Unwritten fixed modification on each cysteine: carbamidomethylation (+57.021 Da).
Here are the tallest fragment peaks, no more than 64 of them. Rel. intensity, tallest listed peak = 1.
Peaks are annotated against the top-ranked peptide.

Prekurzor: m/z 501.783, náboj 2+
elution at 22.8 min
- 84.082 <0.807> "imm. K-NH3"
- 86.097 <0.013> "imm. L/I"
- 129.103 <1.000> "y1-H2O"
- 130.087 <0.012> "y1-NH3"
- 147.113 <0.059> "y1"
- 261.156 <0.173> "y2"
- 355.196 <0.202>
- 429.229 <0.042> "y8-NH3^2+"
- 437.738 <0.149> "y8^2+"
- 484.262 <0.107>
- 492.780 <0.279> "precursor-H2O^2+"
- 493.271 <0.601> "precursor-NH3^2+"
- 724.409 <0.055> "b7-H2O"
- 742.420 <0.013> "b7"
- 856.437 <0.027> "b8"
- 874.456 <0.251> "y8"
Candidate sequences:
#1 KGDAEKINK (prob. 90%)
Mods: none | Calculated mass: 1001.5506 Da | Taxon: Pseudomonas putida | Measured neutral mass: 1001.551 Da | Order not fixed by the main ion series: G2-I7

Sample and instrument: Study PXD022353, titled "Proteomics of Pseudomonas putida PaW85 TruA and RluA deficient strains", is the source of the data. Sampled organism(s): Pseudomonas putida KT2440. Sample details: strain: PaW85 (KT2440 isogenic); material: whole cells; genotype: wild type; medium: M9 glucose + casamino acids; time: mid-log phase. The sample was digested using trypsin. Recorded on LTQ Orbitrap XL.